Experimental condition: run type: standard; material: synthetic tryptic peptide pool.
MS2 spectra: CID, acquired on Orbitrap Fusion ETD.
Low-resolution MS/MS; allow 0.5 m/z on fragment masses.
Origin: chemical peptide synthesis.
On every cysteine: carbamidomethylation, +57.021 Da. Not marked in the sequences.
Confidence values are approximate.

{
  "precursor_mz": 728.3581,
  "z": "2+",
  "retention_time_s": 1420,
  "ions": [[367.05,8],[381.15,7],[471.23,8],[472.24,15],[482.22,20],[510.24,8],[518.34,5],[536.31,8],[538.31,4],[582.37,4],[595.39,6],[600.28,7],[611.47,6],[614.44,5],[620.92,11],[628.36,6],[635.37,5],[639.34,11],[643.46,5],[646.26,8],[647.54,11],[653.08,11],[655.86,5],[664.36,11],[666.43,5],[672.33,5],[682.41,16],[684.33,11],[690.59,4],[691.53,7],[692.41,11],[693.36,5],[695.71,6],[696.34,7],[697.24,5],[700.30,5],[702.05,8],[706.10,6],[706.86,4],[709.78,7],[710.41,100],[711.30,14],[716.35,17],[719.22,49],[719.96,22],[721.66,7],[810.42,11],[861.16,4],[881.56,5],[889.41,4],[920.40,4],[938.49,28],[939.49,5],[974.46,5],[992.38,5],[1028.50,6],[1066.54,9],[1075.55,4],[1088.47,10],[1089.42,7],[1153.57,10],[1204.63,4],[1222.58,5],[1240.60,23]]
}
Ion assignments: 381.15 [y3+], 482.22 [y4+], 595.39 [y5+], 682.41 [y6+], 810.42 [y7+], 881.56 [y8+], 938.49 [y9+], 1066.54 [y10+], 1153.57 [y11+], 1240.60 [y12+], 620.92 [y12++], 518.34 [b5+], 646.26 [b7+], 974.46 [b10+], 1075.55 [b11+], 664.36 [y6-H2O+], 920.40 [y9-H2O+], 1204.63 [b12-H2O+], 719.22 [parent-H2O++], 939.49 [y9+ 13C]
Candidate: SQSSQGAQSLTFSK
Match probability: 99%
PTMs: none
Chemical formula: C60H98N18O24
Theoretical neutral mass: 1454.7001 Da
Share of listed intensity explained: 36%
Bond coverage: 10 of 13
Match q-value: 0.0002
Neutral mass: 1454.702 Da
Termini: one end was not made by the enzyme
Order not shown by the fragments: S1-Q2, F12-K14